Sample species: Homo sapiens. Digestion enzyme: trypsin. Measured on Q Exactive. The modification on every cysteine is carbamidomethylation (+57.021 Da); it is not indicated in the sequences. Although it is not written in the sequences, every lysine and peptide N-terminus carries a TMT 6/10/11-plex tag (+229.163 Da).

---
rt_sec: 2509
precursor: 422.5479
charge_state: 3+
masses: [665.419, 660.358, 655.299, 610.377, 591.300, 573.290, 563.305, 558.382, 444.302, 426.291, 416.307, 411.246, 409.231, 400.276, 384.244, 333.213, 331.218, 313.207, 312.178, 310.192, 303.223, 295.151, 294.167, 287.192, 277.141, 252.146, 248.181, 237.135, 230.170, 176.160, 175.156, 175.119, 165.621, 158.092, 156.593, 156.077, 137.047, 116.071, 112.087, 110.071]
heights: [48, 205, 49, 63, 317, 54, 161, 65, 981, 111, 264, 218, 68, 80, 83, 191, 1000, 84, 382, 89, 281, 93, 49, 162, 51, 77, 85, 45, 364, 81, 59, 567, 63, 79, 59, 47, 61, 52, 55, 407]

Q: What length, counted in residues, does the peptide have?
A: 8 amino acid residues.

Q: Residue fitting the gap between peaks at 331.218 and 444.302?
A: They sit 113.084 apart, and that matches leucine or isoleucine (L/I) (residue mass 113.084).

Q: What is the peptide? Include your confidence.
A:
1) TLPS(ph)M(ox)VHR (0.99)

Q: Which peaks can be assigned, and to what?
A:
  175.119 y(1) +R
  312.178 y(2) +H
  156.593 y(2)^2+
  411.246 y(3) +V
  331.218 b(1) +T
  444.302 b(2) +L
  158.092 y(1)-17
  294.167 y(2)-18
  295.151 y(2)-17
  426.291 b(2)-18
  610.377 b(4)-98
  303.223 a(1)
  416.307 a(2)
  237.135 internal-VH
  110.071 H immonium
  112.087 R-17 immonium
  230.170 tag ion

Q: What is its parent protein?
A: ADP-ribosylation factor GTPase-activating protein 1 (ARFGAP1, Q8N6T3), residues 141 to 148.

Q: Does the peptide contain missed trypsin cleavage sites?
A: No missed sites.